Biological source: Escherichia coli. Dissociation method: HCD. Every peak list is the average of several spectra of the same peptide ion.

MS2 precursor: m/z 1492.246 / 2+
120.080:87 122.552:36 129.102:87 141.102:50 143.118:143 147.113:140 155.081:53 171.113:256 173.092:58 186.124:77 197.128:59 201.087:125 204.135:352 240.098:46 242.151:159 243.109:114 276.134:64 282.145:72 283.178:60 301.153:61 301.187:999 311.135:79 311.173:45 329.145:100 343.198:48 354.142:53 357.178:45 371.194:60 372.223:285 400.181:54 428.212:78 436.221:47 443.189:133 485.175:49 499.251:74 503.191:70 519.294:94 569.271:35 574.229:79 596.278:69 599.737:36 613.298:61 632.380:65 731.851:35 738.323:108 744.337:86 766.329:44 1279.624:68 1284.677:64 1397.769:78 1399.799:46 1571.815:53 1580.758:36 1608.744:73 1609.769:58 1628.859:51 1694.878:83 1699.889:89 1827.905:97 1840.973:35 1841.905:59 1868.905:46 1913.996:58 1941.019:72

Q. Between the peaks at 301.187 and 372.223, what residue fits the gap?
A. The residue mass of alanine (A) is 71.037, which matches the gap of 71.036.

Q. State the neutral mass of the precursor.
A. First m/z − 1.00728, then × 2: 2982.477 Da.

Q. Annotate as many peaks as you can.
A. 301.187 y3, 204.135 y2, 372.223 y4, 171.113 b2, 242.151 b3, 143.118 a2, 147.113 y1, 201.087 internal AE, 243.109 internal GAN, 329.145 internal AEGA, 519.294 y5, 129.102 y1-H2O, 120.080 immonium F, 744.337 b8, 428.212 b5, 186.124 y2-H2O, 499.251 b6, 1608.744 b16, 1941.019 y18, 596.278 b7-NH3, 632.380 y6, 276.134 internal FQ, 613.298 b7, 283.178 y3-H2O, 371.194 b4, 1609.769 b16 M+1, 173.092 internal AT, 155.081 internal PG, 343.198 a4, 357.178 internal VAEG

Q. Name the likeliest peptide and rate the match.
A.
#1 AVAEGANMPTTIEATELFQQAGVLFAPGK with a sodium ion in place of a proton (+21.982 Da); the site is not settled: high

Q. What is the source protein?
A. NADP-specific glutamate dehydrogenase (gdhA, P00370), residues 342 to 370.